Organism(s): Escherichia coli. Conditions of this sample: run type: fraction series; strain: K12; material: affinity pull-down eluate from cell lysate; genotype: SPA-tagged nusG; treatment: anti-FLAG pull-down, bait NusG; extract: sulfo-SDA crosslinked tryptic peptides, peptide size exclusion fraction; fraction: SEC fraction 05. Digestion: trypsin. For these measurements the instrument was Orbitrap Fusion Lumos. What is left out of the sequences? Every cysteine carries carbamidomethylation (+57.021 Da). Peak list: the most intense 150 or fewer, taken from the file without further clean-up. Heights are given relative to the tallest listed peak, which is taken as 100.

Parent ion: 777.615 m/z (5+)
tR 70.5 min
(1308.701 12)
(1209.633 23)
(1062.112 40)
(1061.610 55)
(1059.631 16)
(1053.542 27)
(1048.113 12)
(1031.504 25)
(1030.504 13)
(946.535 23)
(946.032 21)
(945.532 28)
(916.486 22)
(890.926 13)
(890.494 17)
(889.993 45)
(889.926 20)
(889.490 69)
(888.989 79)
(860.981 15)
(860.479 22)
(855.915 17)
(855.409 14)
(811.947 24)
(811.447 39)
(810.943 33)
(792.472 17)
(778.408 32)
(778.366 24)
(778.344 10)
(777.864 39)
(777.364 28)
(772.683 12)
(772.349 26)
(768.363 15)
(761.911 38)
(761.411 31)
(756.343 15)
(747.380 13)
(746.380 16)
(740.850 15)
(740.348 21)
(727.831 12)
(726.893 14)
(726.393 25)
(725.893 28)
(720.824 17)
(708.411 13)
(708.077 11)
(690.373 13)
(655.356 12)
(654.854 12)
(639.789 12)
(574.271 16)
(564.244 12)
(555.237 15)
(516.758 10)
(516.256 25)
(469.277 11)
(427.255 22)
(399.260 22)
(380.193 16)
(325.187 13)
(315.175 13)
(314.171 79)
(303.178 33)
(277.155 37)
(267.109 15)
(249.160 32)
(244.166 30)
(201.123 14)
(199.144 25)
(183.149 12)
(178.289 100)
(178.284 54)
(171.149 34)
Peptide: VVDIPQMGTHSTADTVGLTALGVVAAAVGVHAVASAVDQR
Est. probability: 0.90
Also possible: none found
PTMs: none
Chemical formula: C167H279N49O55S
Theoretical neutral mass: 3883.0262 Da
Intensity explained: 52%
Protein: Hydrogenase-1 small chain (hyaA, P69739)
Location: 312-351
Precursor neutral mass: 3883.039 Da
Stretches of unproven order: P5-G17, L18-A20, G29-V30, A32-V33, A34-D38, Q39-R40
Marked peaks: b(3) at 314.17; y(19)^2+ at 888.99; y(19)^2+ iso1 at 889.49; y(19)^2+ iso2 at 889.99; y(17)^2+ iso1 at 811.45; y(16)^2+ iso1 at 761.91; a(2) at 171.15; y(2) at 303.18; y(17)^2+ at 810.94; y(16)^2+ at 761.41; y(20)^2+ at 945.53; y(15)^2+ at 725.89; y(10) at 1053.54; y(15)^2+ iso1 at 726.39; b(2) at 199.14; y(17)^2+ iso2 at 811.95; y(20)^2+ iso2 at 946.54; y(12) at 1209.63; y(18)^2+ at 860.48; y(9) at 916.49; a(4) at 399.26; b(4) at 427.26; y(20)^2+ iso1 at 946.03; b(17)^2+ iso1 at 855.92; y(19)^2+ iso3 at 890.49; y(7) at 746.38; b(15)-H2O^2+ at 768.36; y(18)^2+ iso1 at 860.98; b(17)^2+ at 855.41; internal TV at 201.12; y(15)^2+ iso2 at 726.89; b(3) iso1 at 315.18; y(7) iso1 at 747.38; y(14)^2+ at 690.37; y(13)^2+ iso1 at 655.36; y(13) at 1308.70; y(13)^2+ at 654.85